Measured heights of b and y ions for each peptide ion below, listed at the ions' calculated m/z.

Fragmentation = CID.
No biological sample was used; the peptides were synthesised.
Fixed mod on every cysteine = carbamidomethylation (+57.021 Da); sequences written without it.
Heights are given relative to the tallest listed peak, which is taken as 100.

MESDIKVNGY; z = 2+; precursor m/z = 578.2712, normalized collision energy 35
  mz=182.081 int=13 "y1"
  mz=239.103 int=6 "y2"
  mz=261.090 int=50 "b2"
  mz=290.658 int=2 "y5(2+)"
  mz=348.122 int=7 "b3"
  mz=353.146 int=7 "y3"
  mz=448.230 int=7 "y8(2+)"
  mz=452.214 int=2 "y4"
  mz=459.223 int=2 "b8(2+)"
  mz=463.149 int=12 "b4"
  mz=487.734 int=43 "b9(2+)"
  mz=512.751 int=2 "y9(2+)"
  mz=693.393 int=18 "y6"
  mz=704.328 int=3 "b6"
  mz=803.397 int=10 "b7"
  mz=808.420 int=14 "y7"
  mz=895.452 int=100 "y8"
  mz=917.440 int=13 "b8"
  mz=974.461 int=17 "b9"
  mz=1024.495 int=11 "y9"

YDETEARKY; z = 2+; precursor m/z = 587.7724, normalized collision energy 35
  mz=182.081 int=3 "y1"
  mz=269.161 int=2 "y4(2+)"
  mz=279.098 int=39 "b2"
  mz=310.176 int=7 "y2"
  mz=384.206 int=10 "y6(2+)"
  mz=408.140 int=14 "b3"
  mz=448.727 int=100 "y7(2+)"
  mz=466.277 int=13 "y3"
  mz=497.235 int=23 "b8(2+)"
  mz=506.241 int=95 "y8(2+)"
  mz=509.188 int=7 "b4"
  mz=537.314 int=46 "y4"
  mz=638.230 int=3 "b5"
  mz=666.357 int=34 "y5"
  mz=767.405 int=59 "y6"
  mz=865.369 int=14 "b7"
  mz=896.447 int=29 "y7"
  mz=993.464 int=8 "b8"
  mz=1011.474 int=10 "y8"

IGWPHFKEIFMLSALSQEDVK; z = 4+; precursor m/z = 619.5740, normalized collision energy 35
  mz=245.629 int=2 "y4(2+)"
  mz=246.181 int=16 "y2"
  mz=309.658 int=2 "y5(2+)"
  mz=332.508 int=1 "b8(3+)"
  mz=353.174 int=11 "y6(2+)"
  mz=357.192 int=5 "b3"
  mz=361.208 int=6 "y3"
  mz=409.716 int=17 "y7(2+)"
  mz=433.737 int=2 "b7(2+)"
  mz=445.235 int=9 "y8(2+)"
  mz=454.245 int=8 "b4"
  mz=462.906 int=4 "b11(3+)"
  mz=488.751 int=12 "y9(2+)"
  mz=490.251 int=20 "y4"
  mz=498.259 int=3 "b8(2+)"
  mz=500.600 int=21 "b12(3+)"
  mz=529.611 int=24 "b13(3+)"
  mz=545.293 int=8 "y10(2+)"
  mz=553.290 int=31 "b14(3+)"
  mz=554.801 int=16 "b9(2+)"
  mz=579.975 int=4 "y15(3+)"
  mz=591.304 int=85 "b5"
  mz=610.813 int=39 "y11(2+)"
  mz=628.335 int=6 "b10(2+)"
  mz=628.997 int=2 "y16(3+)"
  mz=662.682 int=3 "b17(3+)"
  mz=684.347 int=4 "y12(2+)"
  mz=693.855 int=12 "b11(2+)"
  mz=705.341 int=100 "y6"
  mz=707.035 int=20 "y18(3+)"
  mz=738.372 int=43 "b6"
  mz=740.889 int=3 "y13(2+)"
  mz=744.038 int=25 "b19(3+)"
  mz=750.397 int=46 "b12(2+)"
  mz=777.061 int=20 "b20(3+)"
  mz=788.068 int=6 "y20(3+)"
  mz=793.913 int=13 "b13(2+)"
  mz=805.411 int=4 "y14(2+)"
  mz=818.425 int=30 "y7"
  mz=829.432 int=95 "b14(2+)"
  mz=866.467 int=2 "b7"
  mz=885.974 int=44 "b15(2+)"
  mz=889.463 int=7 "y8"
  mz=929.490 int=7 "b16(2+)"
  mz=976.495 int=7 "y9"
  mz=993.519 int=2 "b17(2+)"
  mz=995.510 int=1 "b8"
  mz=1108.594 int=3 "b9"
  mz=1115.554 int=13 "b19(2+)"